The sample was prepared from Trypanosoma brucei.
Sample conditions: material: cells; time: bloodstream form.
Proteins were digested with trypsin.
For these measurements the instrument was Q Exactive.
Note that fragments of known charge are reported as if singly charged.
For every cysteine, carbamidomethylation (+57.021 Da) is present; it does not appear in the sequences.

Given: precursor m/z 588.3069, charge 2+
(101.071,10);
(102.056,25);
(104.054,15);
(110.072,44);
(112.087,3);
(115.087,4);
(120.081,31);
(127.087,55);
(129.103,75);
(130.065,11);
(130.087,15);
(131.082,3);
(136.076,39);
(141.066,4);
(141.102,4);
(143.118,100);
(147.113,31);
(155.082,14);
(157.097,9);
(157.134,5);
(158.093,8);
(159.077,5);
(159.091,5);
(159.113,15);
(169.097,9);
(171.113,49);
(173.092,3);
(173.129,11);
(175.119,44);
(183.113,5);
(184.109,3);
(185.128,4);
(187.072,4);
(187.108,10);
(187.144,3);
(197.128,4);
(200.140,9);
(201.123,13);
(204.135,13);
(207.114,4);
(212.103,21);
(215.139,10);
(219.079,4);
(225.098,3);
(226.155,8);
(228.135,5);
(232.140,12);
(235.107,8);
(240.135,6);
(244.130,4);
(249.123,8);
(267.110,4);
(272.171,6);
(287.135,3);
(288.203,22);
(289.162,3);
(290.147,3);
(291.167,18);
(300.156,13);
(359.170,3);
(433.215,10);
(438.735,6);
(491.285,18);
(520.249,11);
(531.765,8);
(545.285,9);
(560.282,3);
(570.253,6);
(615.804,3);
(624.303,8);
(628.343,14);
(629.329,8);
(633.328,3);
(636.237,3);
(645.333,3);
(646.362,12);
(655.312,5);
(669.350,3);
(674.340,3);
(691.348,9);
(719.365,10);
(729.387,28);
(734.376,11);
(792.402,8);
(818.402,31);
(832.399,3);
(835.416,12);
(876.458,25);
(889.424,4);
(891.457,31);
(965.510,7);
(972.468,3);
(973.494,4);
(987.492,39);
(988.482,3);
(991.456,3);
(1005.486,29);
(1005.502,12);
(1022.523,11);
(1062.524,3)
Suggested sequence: GIEFTHSLSGK (98%)
Modified residues: none
Molecular formula: C52H82N14O17
Error: +0.9 ppm
Taxon: Trypanosoma brucei
Measured neutral mass: 1174.599 Da
Order taken from the database: G1-I2, S7-L8
Assignments:
immonium E	102.056
immonium H	110.072
immonium F	120.081
y1-H2O+	129.103
y1-NH3+	130.087
a2+	143.118
y1+	147.113
b2+	171.113
y2-NH3+	187.108
y2+	204.135
y3+	291.167
b3+	300.156
y8++	438.735
y5+	491.285
y6+	628.343
y7+	729.387
y8+	876.458
y9-H2O+	987.492
y9-NH3+	988.482
y9+	1005.502